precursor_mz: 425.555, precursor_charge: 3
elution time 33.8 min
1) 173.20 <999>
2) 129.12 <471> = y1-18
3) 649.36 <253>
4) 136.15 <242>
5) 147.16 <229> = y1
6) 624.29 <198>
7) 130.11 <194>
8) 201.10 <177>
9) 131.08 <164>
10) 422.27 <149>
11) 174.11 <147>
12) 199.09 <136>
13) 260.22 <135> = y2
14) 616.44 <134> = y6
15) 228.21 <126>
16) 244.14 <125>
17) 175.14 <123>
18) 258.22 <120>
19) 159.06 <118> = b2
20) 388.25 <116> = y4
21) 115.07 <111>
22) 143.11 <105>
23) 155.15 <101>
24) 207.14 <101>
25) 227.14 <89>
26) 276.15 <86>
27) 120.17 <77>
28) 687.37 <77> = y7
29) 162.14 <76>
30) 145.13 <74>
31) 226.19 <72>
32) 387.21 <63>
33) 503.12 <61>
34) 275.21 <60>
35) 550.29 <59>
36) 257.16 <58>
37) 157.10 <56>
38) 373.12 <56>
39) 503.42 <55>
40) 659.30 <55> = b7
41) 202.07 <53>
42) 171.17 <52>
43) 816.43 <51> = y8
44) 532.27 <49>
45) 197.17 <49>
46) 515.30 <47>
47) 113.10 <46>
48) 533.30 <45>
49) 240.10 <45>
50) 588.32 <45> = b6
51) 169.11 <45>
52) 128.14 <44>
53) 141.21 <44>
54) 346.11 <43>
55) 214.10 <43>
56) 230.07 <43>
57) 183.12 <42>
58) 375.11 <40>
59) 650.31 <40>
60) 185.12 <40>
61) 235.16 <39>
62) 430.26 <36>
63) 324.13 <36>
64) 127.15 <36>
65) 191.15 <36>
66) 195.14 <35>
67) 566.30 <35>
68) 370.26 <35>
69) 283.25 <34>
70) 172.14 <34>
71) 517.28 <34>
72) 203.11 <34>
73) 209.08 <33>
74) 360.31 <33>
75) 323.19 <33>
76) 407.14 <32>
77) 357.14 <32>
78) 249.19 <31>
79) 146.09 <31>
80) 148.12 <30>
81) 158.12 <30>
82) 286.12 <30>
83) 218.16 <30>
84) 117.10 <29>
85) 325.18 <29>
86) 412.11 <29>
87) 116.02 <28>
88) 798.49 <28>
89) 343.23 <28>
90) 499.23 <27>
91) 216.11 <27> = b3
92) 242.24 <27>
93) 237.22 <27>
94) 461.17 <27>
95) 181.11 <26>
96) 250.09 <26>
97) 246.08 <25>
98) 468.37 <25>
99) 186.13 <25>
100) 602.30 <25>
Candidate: ASGDKEALDGALK
Match confidence: confident
Modified residues: none | Elemental formula: C53H91N15O21 | Theoretical neutral mass: 1273.6514 Da | Intensity explained: 18% | Bonds covered: 8 of 12 | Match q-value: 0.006 | Taxon: Prymnesium parvum | Observed mass: 1273.643 Da | Order not shown by the fragments: A1-S2, D4-K5, L8-D9, G10-A11

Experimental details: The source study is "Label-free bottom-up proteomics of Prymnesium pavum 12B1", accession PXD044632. This sample is of Prymnesium parvum origin. Peptides were produced with trypsin as the protease. MS/MS on Orbitrap Fusion, fragmentation by HCD. Fragment m/z values are accurate only to about 0.5.